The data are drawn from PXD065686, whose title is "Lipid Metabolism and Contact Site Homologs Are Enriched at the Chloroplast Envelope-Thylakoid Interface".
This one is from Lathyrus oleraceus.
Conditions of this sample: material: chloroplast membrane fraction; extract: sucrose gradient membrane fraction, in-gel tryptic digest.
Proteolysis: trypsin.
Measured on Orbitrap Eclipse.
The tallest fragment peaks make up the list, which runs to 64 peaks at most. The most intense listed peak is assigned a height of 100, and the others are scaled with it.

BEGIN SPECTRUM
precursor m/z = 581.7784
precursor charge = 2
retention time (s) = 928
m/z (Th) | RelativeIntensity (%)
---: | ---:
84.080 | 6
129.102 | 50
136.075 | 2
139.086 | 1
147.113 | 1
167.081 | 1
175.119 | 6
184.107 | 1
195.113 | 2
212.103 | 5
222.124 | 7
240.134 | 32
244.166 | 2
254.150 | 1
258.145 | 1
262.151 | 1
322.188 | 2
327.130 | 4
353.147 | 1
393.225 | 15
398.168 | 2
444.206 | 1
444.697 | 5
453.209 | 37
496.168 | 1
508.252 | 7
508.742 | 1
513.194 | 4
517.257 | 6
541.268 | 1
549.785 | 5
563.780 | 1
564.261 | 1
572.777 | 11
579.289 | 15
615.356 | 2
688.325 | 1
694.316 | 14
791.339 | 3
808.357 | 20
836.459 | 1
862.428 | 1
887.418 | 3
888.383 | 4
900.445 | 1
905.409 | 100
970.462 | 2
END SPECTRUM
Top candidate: EKPNDADAFR - 99%
Elemental formula: C49H75N15O18
Precursor mass error: +0.7 ppm
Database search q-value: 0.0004
Marked peaks:
- 175.119: y1
- 322.188: y2
- 393.225: y3
- 508.252: y4
- 579.289: y5
- 694.316: y6
- 808.357: y7
- 905.409: y8
- 453.209: y8++
- 517.257: y9++
- 258.145: b2
- 791.339: y7-NH3
- 888.383: y8-NH3
- 444.206: y8-H2O++
- 444.697: y8-NH3++
- 508.742: y9-NH3++
- 240.134: b2-H2O
- 572.777: p-H2O++
- 184.107: internal PN-CO
- 212.103: internal PN
- 327.130: internal PND
- 398.168: internal PNDA
- 513.194: internal PNDAD
- 84.080: immonium K-NH3